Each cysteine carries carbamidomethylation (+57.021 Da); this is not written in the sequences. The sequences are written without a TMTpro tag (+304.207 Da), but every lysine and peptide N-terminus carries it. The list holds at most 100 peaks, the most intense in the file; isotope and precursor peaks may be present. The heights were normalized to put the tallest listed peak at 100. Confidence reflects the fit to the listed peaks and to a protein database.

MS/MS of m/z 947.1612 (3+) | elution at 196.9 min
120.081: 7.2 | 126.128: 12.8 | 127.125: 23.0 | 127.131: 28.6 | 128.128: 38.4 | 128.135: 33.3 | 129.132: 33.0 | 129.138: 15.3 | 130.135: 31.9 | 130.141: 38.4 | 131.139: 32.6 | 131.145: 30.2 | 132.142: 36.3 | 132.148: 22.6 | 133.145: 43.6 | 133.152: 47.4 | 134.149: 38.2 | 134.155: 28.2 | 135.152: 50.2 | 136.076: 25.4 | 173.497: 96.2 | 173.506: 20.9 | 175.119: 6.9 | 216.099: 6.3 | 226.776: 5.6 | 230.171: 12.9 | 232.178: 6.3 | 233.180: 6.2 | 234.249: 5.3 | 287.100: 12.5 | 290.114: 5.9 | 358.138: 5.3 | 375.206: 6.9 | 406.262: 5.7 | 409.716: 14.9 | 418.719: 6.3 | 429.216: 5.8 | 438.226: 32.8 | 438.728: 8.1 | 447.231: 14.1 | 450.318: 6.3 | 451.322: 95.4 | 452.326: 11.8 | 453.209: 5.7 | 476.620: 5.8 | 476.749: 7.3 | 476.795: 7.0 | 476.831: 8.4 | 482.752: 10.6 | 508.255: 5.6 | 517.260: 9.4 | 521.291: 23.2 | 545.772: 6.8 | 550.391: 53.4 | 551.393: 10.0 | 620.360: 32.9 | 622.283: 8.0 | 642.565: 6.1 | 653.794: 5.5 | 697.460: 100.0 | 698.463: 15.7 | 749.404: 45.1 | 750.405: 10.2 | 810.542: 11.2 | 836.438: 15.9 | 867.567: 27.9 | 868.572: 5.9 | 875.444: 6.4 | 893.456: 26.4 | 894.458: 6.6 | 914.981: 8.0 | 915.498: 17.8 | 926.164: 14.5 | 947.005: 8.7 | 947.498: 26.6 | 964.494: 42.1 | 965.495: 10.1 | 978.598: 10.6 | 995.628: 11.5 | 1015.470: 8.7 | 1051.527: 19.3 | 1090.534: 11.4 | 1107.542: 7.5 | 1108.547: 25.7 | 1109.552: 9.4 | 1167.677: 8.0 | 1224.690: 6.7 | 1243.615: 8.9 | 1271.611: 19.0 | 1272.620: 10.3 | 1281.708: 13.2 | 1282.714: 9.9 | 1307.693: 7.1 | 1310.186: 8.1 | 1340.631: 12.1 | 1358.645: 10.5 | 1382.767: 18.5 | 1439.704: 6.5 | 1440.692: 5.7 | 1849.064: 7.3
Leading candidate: TDVESGASGYSVTGGGDQGIFVK, probability 0.99
Formula: C111[13C]14H197N27[15N]4O43
Calculated mass: 2838.4533 Da
Precursor error: +3.0 ppm
Bond coverage: 21 of 22
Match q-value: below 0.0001
Protein's organism: Mus musculus
Neutral mass: 2838.462 Da
Order not shown by the fragments: G16-D17
Fragment annotation:
451.322 → y(1)
550.391 → y(2)
697.460 → y(3)
810.542 → y(4)
867.567 → y(5)
995.628 → y(6)
1167.677 → y(8)
1224.690 → y(9)
1281.708 → y(10)
1382.767 → y(11)
406.262 → b(1)
521.291 → b(2)
620.360 → b(3)
749.404 → b(4)
836.438 → b(5)
893.456 → b(6)
964.494 → b(7)
1051.527 → b(8)
1108.547 → b(9)
1271.611 → b(10)
1358.645 → b(11)
978.598 → y(6)-NH3
875.444 → b(6)-H2O
1090.534 → b(9)-H2O
1340.631 → b(11)-H2O
1439.704 → b(12)-H2O
1243.615 → a(10)
216.099 → internal-SGA
287.100 → internal-GGGD
358.138 → internal-GGDQ
120.081 → immonium F
136.076 → immonium Y
126.128 → reporter
127.125 → reporter
127.131 → reporter
128.128 → reporter
128.135 → reporter
129.132 → reporter
129.138 → reporter
130.135 → reporter
130.141 → reporter
131.139 → reporter
131.145 → reporter
132.142 → reporter
132.148 → reporter
133.145 → reporter
133.152 → reporter
134.149 → reporter
134.155 → reporter
135.152 → reporter
452.326 → y(1) isotope
551.393 → y(2) isotope
698.463 → y(3) isotope
750.405 → b(4) isotope
868.572 → y(5) isotope
894.458 → b(6) isotope
965.495 → b(7) isotope
1109.552 → b(9) isotope
1272.620 → b(10) isotope
1282.714 → y(10) isotope

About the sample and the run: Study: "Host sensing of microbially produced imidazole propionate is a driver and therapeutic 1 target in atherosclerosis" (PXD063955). The sample derives from Mus musculus. Digestion of the proteins employed trypsin. Acquired on Orbitrap Fusion with HCD.